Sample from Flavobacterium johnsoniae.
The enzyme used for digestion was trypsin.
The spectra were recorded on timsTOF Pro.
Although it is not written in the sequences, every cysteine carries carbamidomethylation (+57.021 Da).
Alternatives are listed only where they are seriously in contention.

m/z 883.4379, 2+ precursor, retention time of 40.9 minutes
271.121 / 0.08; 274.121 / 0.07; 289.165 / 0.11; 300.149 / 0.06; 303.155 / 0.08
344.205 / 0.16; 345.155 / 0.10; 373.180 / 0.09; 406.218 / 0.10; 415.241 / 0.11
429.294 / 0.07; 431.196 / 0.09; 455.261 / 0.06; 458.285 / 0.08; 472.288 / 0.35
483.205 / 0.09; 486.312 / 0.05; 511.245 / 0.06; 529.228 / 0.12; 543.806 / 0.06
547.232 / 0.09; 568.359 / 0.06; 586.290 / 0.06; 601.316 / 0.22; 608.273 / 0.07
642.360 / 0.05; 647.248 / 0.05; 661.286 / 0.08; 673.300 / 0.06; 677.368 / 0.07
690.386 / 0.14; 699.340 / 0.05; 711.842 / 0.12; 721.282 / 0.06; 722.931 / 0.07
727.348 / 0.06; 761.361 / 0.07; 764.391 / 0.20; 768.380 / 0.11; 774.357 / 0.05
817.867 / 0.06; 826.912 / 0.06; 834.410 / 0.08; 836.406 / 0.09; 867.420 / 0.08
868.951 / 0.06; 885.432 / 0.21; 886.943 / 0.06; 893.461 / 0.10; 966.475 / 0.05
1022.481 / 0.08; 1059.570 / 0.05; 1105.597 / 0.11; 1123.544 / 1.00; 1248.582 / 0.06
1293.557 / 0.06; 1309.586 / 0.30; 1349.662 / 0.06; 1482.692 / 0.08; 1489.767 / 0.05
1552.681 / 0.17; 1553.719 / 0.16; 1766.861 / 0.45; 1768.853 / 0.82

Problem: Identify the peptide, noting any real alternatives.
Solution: LVMLGETEEYEPLSR
Match confidence: very high
Runners-up: none in contention

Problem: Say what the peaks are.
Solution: {"344.205": "b3", "431.196": "internal-MLGE", "455.261": "y4-NH3", "472.288": "y4", "711.842": "y12++", "764.391": "y6", "1022.481": "y8", "1123.544": "y9", "1309.586": "y11", "1553.719": "y13"}

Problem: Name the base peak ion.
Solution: m/z 1123.544 represents y9, namely the last 9 residues (TEEYEPLSR), charge 1+.

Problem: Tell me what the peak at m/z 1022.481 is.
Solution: m/z 1022.481, ion y8, the last 8 residues (EEYEPLSR), charge 1+.

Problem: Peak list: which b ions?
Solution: b3.

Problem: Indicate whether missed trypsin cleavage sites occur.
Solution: No site was missed.